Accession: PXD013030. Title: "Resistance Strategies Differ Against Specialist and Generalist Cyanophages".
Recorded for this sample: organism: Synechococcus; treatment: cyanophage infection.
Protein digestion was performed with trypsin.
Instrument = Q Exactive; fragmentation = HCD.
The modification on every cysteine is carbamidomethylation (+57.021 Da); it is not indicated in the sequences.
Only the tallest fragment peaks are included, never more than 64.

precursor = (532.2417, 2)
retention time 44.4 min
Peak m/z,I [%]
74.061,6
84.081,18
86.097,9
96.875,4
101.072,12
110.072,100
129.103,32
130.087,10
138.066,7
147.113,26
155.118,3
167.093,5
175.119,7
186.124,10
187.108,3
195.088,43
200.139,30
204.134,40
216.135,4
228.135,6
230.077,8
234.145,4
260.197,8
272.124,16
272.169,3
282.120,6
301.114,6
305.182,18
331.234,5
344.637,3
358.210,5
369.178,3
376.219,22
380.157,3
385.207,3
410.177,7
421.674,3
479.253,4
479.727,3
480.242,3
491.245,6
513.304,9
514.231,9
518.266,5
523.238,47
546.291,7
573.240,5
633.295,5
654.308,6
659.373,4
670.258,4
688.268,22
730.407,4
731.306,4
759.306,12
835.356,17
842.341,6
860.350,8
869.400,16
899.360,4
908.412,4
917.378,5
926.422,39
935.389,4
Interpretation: HGSQYDATGK
Reliability: 99%
PTMs: none
Precursor error: -3.9 ppm
Intensity explained: 74%
Backbone bonds with an ion: 9 of 9
Observed mass: 1062.469 Da
Termini: one end was not made by the enzyme
Order not shown by the fragments: none
Fragment assignments: immonium H (110.07), prec-H2O^2+ (523.24), b2 (195.09), y2 (204.13), y9 (926.42), y1-H2O (129.10), y1 (147.11), y4 (376.22), b6 (688.27), immonium K-NH3 (84.08), y3 (305.18), y8 (869.40), b7 (759.31), immonium Q (101.07), y2-H2O (186.12), y1-NH3 (130.09), b8 (860.35), b4 (410.18), y6 (654.31), y5 (491.25), b8-H2O (842.34), b3 (282.12), immonium T (74.06), b9 (917.38), b5 (573.24), y4-H2O (358.21), a2 (167.09), y9-H2O (908.41), b6-H2O (670.26), b9-H2O (899.36), a7 (731.31), b7^2+ (380.16), b8-H2O^2+ (421.67), b6^2+ (344.64), y2-NH3 (187.11)